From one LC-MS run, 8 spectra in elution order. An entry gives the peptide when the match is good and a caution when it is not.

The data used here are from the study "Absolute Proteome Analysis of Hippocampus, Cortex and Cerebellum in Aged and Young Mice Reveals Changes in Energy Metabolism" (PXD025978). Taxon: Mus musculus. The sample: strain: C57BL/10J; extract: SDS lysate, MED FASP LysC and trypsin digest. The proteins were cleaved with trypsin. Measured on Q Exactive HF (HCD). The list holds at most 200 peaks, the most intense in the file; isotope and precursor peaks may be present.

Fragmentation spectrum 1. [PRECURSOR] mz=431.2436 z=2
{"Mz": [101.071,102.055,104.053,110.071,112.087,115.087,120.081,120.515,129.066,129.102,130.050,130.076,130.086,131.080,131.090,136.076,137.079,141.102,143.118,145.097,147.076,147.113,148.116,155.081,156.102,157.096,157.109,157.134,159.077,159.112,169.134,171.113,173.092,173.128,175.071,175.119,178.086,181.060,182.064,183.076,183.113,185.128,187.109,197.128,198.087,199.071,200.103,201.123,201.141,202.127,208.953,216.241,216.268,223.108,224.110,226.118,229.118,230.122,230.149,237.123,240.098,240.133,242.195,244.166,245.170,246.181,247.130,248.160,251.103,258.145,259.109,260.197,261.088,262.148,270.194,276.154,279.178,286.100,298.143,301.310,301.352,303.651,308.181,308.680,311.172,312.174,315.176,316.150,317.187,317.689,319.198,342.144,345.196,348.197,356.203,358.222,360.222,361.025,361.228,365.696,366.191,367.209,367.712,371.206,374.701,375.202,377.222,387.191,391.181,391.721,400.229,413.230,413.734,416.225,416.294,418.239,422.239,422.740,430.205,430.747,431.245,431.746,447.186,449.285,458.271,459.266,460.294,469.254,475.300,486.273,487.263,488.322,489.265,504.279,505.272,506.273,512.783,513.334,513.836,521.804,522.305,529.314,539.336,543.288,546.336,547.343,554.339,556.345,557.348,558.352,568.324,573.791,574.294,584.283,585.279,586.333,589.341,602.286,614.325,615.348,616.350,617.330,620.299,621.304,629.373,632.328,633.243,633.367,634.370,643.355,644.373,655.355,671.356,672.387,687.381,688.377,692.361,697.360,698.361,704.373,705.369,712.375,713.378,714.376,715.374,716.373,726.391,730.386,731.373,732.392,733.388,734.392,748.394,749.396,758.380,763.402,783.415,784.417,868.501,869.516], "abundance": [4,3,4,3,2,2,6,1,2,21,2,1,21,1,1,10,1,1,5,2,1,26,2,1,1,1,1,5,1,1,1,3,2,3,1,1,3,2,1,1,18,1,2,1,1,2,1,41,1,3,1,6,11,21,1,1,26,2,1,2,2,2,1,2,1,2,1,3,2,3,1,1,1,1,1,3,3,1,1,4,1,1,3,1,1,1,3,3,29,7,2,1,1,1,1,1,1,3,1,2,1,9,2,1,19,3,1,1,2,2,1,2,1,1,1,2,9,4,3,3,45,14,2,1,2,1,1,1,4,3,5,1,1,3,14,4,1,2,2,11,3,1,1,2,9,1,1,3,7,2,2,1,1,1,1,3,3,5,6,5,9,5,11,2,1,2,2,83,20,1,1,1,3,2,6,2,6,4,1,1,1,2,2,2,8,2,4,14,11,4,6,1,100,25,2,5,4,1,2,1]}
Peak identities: 147.113 y(1) +K, 248.160 y(2) +T, 319.198 y(3) +A, 475.300 y(4) +R, 546.336 y(5) +A, 633.367 y(6) +S, 317.187 y(6)^2+, 748.394 y(7) +D, 374.701 y(7)^2+, 229.118 b(2) +LD, 316.150 b(3) +S, 387.191 b(4) +A, 543.288 b(5) +R, 614.325 b(6) +A, 715.374 b(7) +T, 129.102 y(1)-H2O, 130.086 y(1)-NH3, 230.149 y(2)-H2O, 458.271 y(4)-NH3, 529.314 y(5)-NH3, 308.181 y(6)-H2O^2+, 730.386 y(7)-H2O, 731.373 y(7)-NH3, 365.696 y(7)-H2O^2+, 366.191 y(7)-NH3^2+, 298.143 b(3)-H2O, 697.360 b(7)-H2O, 201.123 a(2), 586.333 a(6), 687.381 a(7), 422.239 precursor-H2O^2+, 431.245 precursor^2+, 131.080 internal SA-CO, 145.097 internal AT-CO, 155.081 internal AT-H2O, 159.077 internal SA, 173.092 internal AT, 315.176 internal SAR, 400.229 internal ARAT, 430.205 internal DSAR, 112.087 immonium R-NH3, 131.090 y(1)-NH3 iso1, 148.116 y(1) iso1, 202.127 a(2) iso1, 230.122 b(2) iso1, 308.680 y(6)-H2O^2+ iso1, 317.689 y(6)^2+ iso1, 375.202 y(7)^2+ iso1, 422.740 precursor-H2O^2+ iso1, 431.746 precursor^2+ iso1, 547.343 y(5) iso1, 634.370 y(6) iso1, 698.361 b(7)-H2O iso1, 716.373 b(7) iso1, 749.396 y(7) iso1
Proposed peptide: LDSARATK
Reliability: 0.99
Not ruled out: nothing close
Formula: C35H64N12O13
Calculated monoisotopic mass: 860.4716 Da
From protein: Transketolase (Tkt, P40142)
Measured neutral mass: 860.473 Da

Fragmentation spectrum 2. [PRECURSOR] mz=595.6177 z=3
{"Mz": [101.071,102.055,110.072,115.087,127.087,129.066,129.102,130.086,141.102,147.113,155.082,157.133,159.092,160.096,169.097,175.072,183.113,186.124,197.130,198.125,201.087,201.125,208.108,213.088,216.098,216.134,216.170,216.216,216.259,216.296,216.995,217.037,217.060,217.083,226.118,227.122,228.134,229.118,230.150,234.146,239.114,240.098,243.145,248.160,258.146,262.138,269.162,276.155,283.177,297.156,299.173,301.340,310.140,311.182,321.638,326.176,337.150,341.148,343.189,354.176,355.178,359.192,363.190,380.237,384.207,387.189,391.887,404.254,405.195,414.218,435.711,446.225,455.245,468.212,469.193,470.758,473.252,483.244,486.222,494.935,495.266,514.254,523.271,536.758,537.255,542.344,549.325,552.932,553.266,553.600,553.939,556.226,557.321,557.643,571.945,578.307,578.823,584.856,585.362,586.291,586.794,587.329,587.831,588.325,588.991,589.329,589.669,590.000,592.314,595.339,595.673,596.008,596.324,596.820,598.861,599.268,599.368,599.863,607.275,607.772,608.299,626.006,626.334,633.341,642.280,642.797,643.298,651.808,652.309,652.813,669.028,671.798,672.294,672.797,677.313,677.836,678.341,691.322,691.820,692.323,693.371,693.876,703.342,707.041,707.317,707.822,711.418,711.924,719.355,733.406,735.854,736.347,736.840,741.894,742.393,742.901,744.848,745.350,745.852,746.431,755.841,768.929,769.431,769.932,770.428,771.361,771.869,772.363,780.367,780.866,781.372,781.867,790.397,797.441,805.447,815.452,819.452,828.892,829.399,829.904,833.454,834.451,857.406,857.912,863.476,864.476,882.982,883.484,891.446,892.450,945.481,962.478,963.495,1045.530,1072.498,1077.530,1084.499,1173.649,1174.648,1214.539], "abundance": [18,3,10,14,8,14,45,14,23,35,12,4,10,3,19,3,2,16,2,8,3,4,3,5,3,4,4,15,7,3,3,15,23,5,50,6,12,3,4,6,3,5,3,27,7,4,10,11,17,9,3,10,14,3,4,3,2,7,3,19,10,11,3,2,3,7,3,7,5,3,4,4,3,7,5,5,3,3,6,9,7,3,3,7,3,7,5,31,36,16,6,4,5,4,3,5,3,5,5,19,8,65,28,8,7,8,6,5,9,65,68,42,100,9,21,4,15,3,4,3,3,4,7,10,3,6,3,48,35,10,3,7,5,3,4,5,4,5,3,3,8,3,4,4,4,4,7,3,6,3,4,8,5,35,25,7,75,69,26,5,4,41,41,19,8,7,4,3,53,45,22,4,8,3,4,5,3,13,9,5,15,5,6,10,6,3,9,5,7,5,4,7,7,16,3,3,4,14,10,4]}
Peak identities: 147.113 y(1) +K, 276.155 y(2) +E, 405.195 y(3) +E, 1072.498 y(9), 536.758 y(9)^2+, 586.291 y(10)^2+ +V, 651.808 y(11)^2+ +M, 744.848 y(12)^2+ +W, 780.367 y(13)^2+ +A, 828.892 y(14)^2+ +P, 552.932 y(14)^3+, 857.406 y(15)^2+ +G, 129.066 b(2) +AG, 226.118 b(3) +P, 297.156 b(4) +A, 129.102 y(1)-H2O, 130.086 y(1)-NH3, 258.146 y(2)-H2O, 387.189 y(3)-H2O, 642.797 y(11)-H2O^2+, 771.361 y(13)-H2O^2+, 208.108 b(3)-H2O, 101.071 a(2), 198.125 a(3), 269.162 a(4), 355.178 internal PAW, 102.055 immonium E, 110.072 immonium H, 159.092 immonium W, 160.096 immonium W iso1, 227.122 b(3) iso1, 537.255 y(9)^2+ iso1, 553.266 y(14)^3+ iso1, 553.600 y(14)^3+ iso2, 553.939 y(14)^3+ iso3, 586.794 y(10)^2+ iso1, 643.298 y(11)-H2O^2+ iso1, 652.309 y(11)^2+ iso1, 652.813 y(11)^2+ iso2, 745.350 y(12)^2+ iso1, 745.852 y(12)^2+ iso2, 771.869 y(13)-H2O^2+ iso1, 780.866 y(13)^2+ iso1, 781.372 y(13)^2+ iso2, 829.399 y(14)^2+ iso1, 829.904 y(14)^2+ iso2, 857.912 y(15)^2+ iso1
Proposed peptide: AGPAWMVTRSEGHEEK
Reliability: 0.99
Not ruled out: nothing close
Formula: C76H117N23O25S
Calculated monoisotopic mass: 1783.8312 Da
From protein: Microtubule-associated protein 6 (Map6, Q7TSJ2)
Measured neutral mass: 1783.831 Da

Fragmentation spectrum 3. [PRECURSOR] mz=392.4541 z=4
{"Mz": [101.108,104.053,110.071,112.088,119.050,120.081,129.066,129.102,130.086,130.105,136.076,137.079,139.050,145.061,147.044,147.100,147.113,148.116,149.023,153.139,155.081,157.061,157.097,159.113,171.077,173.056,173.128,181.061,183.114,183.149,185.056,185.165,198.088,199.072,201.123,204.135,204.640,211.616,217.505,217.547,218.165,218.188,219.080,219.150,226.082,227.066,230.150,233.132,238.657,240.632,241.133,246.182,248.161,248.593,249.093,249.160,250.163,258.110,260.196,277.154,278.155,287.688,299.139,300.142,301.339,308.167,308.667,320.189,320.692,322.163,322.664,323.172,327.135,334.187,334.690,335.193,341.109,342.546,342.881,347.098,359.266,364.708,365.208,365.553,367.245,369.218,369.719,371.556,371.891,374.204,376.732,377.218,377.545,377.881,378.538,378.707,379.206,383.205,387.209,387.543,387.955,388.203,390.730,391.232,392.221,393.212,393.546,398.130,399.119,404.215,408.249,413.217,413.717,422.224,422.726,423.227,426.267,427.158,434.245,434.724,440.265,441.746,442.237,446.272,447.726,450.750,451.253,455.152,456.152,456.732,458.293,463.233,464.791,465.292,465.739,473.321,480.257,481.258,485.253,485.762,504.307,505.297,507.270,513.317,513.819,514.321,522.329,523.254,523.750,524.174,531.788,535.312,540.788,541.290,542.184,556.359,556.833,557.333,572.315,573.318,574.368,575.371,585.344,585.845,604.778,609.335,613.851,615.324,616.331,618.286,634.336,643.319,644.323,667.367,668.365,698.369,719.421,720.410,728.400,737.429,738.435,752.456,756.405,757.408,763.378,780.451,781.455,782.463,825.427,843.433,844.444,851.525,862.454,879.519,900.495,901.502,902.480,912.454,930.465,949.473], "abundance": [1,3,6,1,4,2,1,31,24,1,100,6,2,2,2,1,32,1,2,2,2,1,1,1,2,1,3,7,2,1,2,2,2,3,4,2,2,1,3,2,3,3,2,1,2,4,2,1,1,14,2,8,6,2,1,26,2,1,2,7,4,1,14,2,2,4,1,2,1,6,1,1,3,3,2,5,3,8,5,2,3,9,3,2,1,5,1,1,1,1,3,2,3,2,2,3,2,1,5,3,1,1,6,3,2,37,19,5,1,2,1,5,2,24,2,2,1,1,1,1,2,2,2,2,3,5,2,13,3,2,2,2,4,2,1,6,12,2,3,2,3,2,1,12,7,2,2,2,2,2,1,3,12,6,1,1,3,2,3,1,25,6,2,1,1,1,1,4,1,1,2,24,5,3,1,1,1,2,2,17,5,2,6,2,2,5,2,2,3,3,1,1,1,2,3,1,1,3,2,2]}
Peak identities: 147.113 y(1) +K, 246.182 y(2) +V, 359.266 y(3) +L, 522.329 y(4) +Y, 408.249 y(6)^2+ +RH, 464.791 y(7)^2+ +I, 513.317 y(8)^2+ +P, 342.546 y(8)^3+, 556.833 y(9)^2+ +S, 371.556 y(9)^3+, 585.344 y(10)^2+ +G, 613.851 y(11)^2+ +G, 480.257 y(13)^3+ +DD[-18.0106], 341.109 b(3) +QDD[-18.0106], 398.130 b(4) +G, 455.152 b(5) +G, 542.184 b(6) +S, 604.778 b(11)^2+, 129.102 y(1)-H2O, 130.086 y(1)-NH3, 226.082 b(2)-H2O, 227.066 b(2)-NH3, 524.174 b(6)-H2O, 427.158 a(5), 387.955 precursor-H2O^4+, 388.203 precursor-NH3^4+, 367.245 internal PIR, 504.307 internal PIRH, 667.367 internal PIRHY, 780.451 internal PIRHYL, 101.108 immonium K, 110.071 immonium H, 112.088 immonium R-NH3, 136.076 immonium Y, 130.105 y(1)-H2O iso1, 137.079 immonium Y iso1, 148.116 y(1) iso1, 342.881 y(8)^3+ iso1, 371.891 y(9)^3+ iso1, 456.152 b(5) iso1, 465.292 y(7)^2+ iso1, 513.819 y(8)^2+ iso1, 514.321 y(8)^2+ iso2, 557.333 y(9)^2+ iso1, 585.845 y(10)^2+ iso1, 668.365 internal PIRHY iso1, 781.455 internal PIRHYL iso1, 782.463 internal PIRHYL iso2
Proposed peptide: QDD[-18.0106]GGSPIRHYLVK
Reliability: 0.80
Not ruled out: QD[-18.0106]DGGSPIRHYLVK, 0.10; something else, 0.10
Measured neutral mass: 1565.787 Da

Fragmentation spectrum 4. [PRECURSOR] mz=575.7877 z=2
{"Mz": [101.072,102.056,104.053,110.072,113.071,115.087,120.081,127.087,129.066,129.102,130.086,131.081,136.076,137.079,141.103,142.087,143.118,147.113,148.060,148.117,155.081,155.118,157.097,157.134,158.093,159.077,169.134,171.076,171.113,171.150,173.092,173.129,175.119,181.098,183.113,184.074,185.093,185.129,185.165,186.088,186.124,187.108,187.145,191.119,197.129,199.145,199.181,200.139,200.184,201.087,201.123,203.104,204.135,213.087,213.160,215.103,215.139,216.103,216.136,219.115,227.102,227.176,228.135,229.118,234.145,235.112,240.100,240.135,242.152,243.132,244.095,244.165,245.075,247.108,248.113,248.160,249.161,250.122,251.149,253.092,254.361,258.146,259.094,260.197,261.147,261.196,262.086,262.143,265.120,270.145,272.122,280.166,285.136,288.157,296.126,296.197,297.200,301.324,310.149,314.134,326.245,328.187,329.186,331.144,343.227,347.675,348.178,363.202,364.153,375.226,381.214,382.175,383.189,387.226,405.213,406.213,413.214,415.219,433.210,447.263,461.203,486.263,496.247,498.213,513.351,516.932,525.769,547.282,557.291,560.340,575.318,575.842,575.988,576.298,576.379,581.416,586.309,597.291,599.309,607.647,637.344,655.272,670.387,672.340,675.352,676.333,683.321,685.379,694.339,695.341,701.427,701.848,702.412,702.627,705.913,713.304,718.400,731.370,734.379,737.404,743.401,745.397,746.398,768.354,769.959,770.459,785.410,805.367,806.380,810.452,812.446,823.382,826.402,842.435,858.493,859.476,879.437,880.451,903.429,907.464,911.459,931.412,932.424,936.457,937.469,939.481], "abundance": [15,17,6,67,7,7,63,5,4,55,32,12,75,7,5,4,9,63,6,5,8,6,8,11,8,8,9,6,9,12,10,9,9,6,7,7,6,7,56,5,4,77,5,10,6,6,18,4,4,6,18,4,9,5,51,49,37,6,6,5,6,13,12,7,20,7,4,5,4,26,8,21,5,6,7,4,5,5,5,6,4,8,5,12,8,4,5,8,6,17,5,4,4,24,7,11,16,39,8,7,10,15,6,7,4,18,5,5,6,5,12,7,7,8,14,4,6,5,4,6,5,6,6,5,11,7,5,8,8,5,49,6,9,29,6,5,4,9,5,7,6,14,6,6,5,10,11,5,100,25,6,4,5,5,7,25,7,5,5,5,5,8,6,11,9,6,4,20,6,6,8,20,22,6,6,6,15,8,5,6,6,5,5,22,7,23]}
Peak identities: 147.113 y(1) +K, 234.145 y(2) +S, 381.214 y(3) +F, 597.291 y(5) +SE, 694.339 y(6) +P, 347.675 y(6)^2+, 823.382 y(7) +E, 215.103 b(2) +DV, 328.187 b(3) +I, 129.102 y(1)-H2O, 130.086 y(1)-NH3, 216.136 y(2)-H2O, 363.202 y(3)-H2O, 676.333 y(6)-H2O, 805.367 y(7)-H2O, 187.108 a(2), 296.126 internal EPS-H2O, 314.134 internal EPS, 364.153 internal SEF, 461.203 internal PSEF, 102.056 immonium E, 120.081 immonium F, 148.117 y(1) iso1, 348.178 y(6)^2+ iso1, 695.341 y(6) iso1
Proposed peptide: DVIEPSEFSK
Reliability: 0.99
Not ruled out: nothing close
Formula: C51H79N11O19
Calculated monoisotopic mass: 1149.5554 Da
From protein: Serine/threonine-protein phosphatase 2A 56 kDa regulatory subunit (Ppp2r5d, Q7TNL5)
Measured neutral mass: 1149.561 Da

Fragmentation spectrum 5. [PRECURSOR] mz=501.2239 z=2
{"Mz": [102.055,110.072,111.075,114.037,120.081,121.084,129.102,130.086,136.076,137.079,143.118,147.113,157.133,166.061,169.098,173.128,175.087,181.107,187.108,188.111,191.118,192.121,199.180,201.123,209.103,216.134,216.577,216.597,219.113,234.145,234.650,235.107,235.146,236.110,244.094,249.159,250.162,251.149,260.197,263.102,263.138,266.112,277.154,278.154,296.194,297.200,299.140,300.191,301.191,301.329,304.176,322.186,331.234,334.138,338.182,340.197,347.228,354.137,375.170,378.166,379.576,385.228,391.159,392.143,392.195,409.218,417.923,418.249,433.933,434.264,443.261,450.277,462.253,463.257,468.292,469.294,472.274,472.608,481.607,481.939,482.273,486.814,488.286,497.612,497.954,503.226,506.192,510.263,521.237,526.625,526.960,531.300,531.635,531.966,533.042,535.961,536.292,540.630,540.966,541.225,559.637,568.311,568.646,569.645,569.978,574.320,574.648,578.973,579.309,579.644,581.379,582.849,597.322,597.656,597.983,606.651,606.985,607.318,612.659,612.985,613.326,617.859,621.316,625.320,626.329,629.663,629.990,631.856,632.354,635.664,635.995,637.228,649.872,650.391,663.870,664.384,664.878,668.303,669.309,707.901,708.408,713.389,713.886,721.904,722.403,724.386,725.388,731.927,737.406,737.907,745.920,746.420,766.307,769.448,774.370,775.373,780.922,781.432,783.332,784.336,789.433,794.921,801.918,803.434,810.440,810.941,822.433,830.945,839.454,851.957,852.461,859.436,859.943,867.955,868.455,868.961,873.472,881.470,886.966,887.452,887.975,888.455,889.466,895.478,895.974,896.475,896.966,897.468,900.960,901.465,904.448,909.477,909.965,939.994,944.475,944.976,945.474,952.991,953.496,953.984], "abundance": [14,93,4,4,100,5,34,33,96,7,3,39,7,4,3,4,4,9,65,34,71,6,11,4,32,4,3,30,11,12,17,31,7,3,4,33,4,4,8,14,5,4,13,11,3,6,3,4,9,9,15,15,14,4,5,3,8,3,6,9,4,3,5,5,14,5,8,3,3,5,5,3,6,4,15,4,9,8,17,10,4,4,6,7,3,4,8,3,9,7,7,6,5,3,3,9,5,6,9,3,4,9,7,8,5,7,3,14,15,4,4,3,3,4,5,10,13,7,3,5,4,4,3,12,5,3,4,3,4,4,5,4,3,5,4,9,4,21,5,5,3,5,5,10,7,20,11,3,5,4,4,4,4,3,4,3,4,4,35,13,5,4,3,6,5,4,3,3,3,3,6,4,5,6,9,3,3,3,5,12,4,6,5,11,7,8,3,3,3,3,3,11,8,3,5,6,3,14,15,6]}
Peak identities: 147.113 y(1) +K, 392.195 y(3) +NM, 521.237 y(4) +E, 668.303 y(5) +F, 783.332 y(6) +D, 219.113 b(2) +AF, 334.138 b(3) +D, 129.102 y(1)-H2O, 130.086 y(1)-NH3, 375.170 y(3)-NH3, 503.226 y(4)-H2O, 766.307 y(6)-NH3, 191.118 a(2), 391.159 internal FEN, 392.143 internal DFE, 102.055 immonium E, 120.081 immonium F, 121.084 immonium F iso1, 192.121 a(2) iso1, 669.309 y(5) iso1, 784.336 y(6) iso1
Proposed peptide: AFDFENMK
Reliability: 0.85
Not ruled out: something else, 0.15
Formula: C45H64N10O14S
Calculated monoisotopic mass: 1000.4324 Da
From protein: Rab GDP dissociation inhibitor alpha (Gdi1, P50396)
Measured neutral mass: 1000.433 Da

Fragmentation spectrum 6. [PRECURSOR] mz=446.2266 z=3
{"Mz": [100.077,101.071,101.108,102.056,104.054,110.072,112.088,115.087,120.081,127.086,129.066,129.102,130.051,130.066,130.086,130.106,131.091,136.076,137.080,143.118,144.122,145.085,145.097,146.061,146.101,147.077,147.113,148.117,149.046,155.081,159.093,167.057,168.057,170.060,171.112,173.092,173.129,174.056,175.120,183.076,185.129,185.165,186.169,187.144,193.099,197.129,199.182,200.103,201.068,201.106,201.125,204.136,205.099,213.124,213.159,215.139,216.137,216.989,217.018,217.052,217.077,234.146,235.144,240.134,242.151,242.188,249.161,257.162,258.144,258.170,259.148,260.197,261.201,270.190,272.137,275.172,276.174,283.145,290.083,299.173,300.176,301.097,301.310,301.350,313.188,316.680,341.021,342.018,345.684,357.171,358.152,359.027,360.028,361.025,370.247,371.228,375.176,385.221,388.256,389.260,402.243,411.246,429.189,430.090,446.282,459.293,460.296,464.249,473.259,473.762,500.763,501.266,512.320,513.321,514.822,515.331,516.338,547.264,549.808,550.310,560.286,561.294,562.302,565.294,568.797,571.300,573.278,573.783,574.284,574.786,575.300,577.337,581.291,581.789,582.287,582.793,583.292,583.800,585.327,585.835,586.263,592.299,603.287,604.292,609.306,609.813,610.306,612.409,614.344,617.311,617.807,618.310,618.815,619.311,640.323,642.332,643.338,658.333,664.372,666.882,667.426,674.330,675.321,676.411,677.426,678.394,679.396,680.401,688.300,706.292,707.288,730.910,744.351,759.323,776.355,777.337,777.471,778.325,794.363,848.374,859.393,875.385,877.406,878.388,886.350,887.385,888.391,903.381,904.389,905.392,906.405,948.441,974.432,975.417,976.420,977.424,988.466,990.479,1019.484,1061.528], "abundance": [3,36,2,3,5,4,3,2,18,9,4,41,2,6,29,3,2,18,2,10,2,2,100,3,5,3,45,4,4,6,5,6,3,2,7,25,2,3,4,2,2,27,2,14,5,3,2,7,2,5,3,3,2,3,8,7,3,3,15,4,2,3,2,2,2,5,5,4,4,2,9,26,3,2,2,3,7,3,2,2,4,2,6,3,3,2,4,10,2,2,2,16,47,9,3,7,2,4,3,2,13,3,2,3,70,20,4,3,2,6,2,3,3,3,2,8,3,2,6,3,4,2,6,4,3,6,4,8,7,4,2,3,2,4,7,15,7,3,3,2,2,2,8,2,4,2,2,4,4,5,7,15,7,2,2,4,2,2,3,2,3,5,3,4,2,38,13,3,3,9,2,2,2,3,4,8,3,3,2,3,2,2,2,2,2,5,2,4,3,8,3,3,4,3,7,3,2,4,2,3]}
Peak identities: 147.113 y(1) +K, 260.197 y(2) +L, 388.256 y(3) +Q, 459.293 y(4) +A, 562.302 y(5) +C, 473.762 y(8)^2+ +RLD, 582.793 y(9)^2+ +W[+31.9898], 618.310 y(10)^2+ +A, 173.092 b(2) +TA, 547.264 b(4) +W[+31.9898]R, 878.388 b(7) +LDC, 129.102 y(1)-H2O, 130.086 y(1)-NH3, 242.188 y(2)-H2O, 370.247 y(3)-H2O, 371.228 y(3)-NH3, 609.306 y(10)-H2O^2+, 155.081 b(2)-H2O, 642.332 b(5)-H2O, 145.097 a(2), 290.083 internal DCA, 313.188 internal AQL, 385.221 internal RLD, 603.287 internal W[+31.9898]RLD, 101.071 immonium Q, 101.108 immonium K, 112.088 immonium R-NH3, 159.093 immonium W, 131.091 y(1)-NH3 iso1, 146.101 a(2) iso1, 148.117 y(1) iso1, 261.201 y(2) iso1, 460.296 y(4) iso1, 583.292 y(9)^2+ iso1, 604.292 internal W[+31.9898]RLD iso1, 609.813 y(10)-H2O^2+ iso1, 618.815 y(10)^2+ iso1, 643.338 b(5)-H2O iso1
Proposed peptide: TAW[+31.9898]RLDCAQLK
Reliability: 0.90
Not ruled out: nothing close
Formula: C57H93N17O18S
Calculated monoisotopic mass: 1335.6605 Da
From protein: 2',3'-cyclic-nucleotide 3'-phosphodiesterase (Cnp, P16330)
Measured neutral mass: 1335.658 Da

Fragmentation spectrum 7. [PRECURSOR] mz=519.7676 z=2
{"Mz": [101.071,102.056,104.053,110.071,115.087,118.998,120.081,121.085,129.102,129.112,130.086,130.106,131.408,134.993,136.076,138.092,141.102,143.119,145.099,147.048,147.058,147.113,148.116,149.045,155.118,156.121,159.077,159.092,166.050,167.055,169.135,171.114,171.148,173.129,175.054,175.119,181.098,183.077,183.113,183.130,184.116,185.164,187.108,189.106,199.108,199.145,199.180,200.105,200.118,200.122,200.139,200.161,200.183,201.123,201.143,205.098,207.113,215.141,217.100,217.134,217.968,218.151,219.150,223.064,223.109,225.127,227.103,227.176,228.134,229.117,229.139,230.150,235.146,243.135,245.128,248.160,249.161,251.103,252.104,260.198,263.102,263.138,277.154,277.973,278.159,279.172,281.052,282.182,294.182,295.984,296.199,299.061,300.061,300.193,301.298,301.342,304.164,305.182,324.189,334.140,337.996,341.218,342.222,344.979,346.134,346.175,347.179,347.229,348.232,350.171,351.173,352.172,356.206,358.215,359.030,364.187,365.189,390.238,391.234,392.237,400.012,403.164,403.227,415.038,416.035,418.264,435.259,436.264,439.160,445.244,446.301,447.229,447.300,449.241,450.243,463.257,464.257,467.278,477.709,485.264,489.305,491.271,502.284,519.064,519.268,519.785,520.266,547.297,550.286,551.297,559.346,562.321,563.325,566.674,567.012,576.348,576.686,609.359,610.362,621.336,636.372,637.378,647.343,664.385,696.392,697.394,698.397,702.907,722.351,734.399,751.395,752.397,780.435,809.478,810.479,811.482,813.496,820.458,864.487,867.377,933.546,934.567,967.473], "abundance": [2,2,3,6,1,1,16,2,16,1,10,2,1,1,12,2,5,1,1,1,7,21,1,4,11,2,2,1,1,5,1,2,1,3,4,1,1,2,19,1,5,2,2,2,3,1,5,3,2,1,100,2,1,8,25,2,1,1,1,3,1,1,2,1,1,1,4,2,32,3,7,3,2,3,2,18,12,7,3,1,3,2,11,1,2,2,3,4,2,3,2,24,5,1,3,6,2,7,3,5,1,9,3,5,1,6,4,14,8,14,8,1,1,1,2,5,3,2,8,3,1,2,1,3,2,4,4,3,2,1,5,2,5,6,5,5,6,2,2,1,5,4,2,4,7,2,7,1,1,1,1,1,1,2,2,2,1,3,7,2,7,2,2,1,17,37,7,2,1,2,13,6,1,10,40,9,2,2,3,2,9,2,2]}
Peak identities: 147.113 y(1) +K, 218.151 y(2) +A, 305.182 y(3) +S, 418.264 y(4) +I, 489.305 y(5) +A, 636.372 y(6) +F, 751.395 y(7) +D, 864.487 y(8) +I, 967.473 y(9) +C, 175.054 b(2) +AC, 403.164 b(4) +ID, 129.102 y(1)-H2O, 130.086 y(1)-NH3, 200.139 y(2)-H2O, 201.123 y(2)-NH3, 147.058 a(2), 120.081 immonium F, 121.085 immonium F iso1, 130.106 y(1)-H2O iso1, 148.116 y(1) iso1, 637.378 y(6) iso1, 752.397 y(7) iso1
Proposed peptide: ACIDFAISAK
Reliability: 0.90
Not ruled out: nothing close
Formula: C46H75N11O14S
Calculated monoisotopic mass: 1037.5216 Da
Measured neutral mass: 1037.521 Da

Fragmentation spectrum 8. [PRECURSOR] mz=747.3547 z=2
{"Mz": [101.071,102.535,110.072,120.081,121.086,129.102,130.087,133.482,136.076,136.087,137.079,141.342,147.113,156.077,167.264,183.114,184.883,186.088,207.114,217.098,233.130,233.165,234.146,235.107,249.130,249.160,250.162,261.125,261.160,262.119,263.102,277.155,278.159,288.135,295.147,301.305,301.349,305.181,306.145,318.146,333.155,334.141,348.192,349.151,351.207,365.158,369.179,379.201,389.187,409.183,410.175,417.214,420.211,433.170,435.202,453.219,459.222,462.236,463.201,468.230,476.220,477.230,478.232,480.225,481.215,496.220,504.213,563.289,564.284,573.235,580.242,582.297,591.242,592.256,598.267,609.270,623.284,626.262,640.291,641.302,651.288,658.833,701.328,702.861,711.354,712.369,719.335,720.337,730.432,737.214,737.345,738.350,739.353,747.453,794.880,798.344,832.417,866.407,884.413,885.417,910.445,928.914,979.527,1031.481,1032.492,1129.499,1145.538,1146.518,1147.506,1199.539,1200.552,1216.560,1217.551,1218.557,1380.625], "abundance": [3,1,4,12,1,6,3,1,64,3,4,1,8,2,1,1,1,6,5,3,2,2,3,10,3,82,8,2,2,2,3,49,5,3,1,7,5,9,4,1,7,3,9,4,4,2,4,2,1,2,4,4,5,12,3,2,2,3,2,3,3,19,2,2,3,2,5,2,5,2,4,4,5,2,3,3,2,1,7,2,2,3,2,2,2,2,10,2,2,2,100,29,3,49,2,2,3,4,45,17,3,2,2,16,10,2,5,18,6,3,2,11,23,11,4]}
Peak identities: 147.113 y(1) +K, 234.146 y(2) +S, 305.181 y(3) +A, 420.211 y(4) +D, 477.230 y(5) +G, 640.291 y(6) +Y, 737.345 y(7) +P, 369.179 y(7)^2+, 884.413 y(8) +F, 1031.481 y(9) +F, 1146.518 y(10) +N[+0.9840], 1217.551 y(11) +A, 609.270 y(11)^2+, 1380.625 y(12) +Y, 277.155 b(2) +IY, 348.192 b(3) +A, 129.102 y(1)-H2O, 130.087 y(1)-NH3, 459.222 y(5)-H2O, 719.335 y(7)-H2O, 866.407 y(8)-H2O, 1129.499 y(10)-NH3, 1199.539 y(11)-H2O, 249.160 a(2), 207.114 internal YA-CO, 233.130 internal PY-CO, 235.107 internal YA, 261.125 internal PY, 263.102 internal N[+0.9840]F, 295.147 internal FF, 318.146 internal PYG, 334.141 internal AN[+0.9840]F, 433.170 internal PYGD, 504.213 internal PYGDA, 591.242 internal PYGDAS, 120.081 immonium F, 136.076 immonium Y, 121.086 immonium F iso1, 137.079 immonium Y iso1, 250.162 a(2) iso1, 278.159 b(2) iso1, 478.232 y(5) iso1, 720.337 y(7)-H2O iso1, 738.350 y(7) iso1, 739.353 y(7) iso2, 885.417 y(8) iso1, 1032.492 y(9) iso1, 1200.552 y(11)-H2O iso1, 1218.557 y(11) iso1
Proposed peptide: IYAN[+0.9840]FFPYGDASK
Reliability: 0.85
Not ruled out: something else, 0.15
Formula: C72H96N14O21
Calculated monoisotopic mass: 1492.6874 Da
Measured neutral mass: 1492.695 Da